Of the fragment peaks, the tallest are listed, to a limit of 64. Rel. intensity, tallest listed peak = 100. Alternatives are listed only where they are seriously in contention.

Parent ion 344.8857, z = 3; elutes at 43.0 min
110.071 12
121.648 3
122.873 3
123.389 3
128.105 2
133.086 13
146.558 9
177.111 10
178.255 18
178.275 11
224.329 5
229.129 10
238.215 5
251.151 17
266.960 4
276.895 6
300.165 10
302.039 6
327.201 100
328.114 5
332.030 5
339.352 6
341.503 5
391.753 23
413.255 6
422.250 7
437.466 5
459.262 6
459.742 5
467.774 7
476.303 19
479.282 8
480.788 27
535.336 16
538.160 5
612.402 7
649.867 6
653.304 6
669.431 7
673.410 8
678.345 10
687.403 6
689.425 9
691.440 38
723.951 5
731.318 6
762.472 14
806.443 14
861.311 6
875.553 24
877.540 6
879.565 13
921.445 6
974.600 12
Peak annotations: [(422.250, "c3"), (535.336, "c4"), (612.402, "z5"), (691.440, "c5"), (762.472, "c6"), (875.553, "c7")]
Call: FRTLRALR
Confidence in the match: 98%
Precursor mass error: +0.0 ppm; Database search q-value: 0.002; Protein match: Sodium channel protein type 11 subunit alpha (SCN11A, Q9UI33); Protein's organism: Homo sapiens; Observed mass: 1031.635 Da

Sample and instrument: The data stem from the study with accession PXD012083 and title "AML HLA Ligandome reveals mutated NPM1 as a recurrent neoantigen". Biological source: Homo sapiens. Cell lysis, HLA class I capture with W6/32 or HLA-DR capture with L243 on Protein A Sepharose, acetic acid elution, MWCO filtration, C18 StageTip desalting; nanoLC-MS/MS on in-house C18 columns, Orbitrap Elite (patients) or Fusion Lumos (cell lines). Recorded for this sample: clinical group: acute myeloid leukemia; extract: HLA-bound peptides (immunoprecipitation). The peptides were not produced by a protease digestion step. Fragmentation was done with EThcD.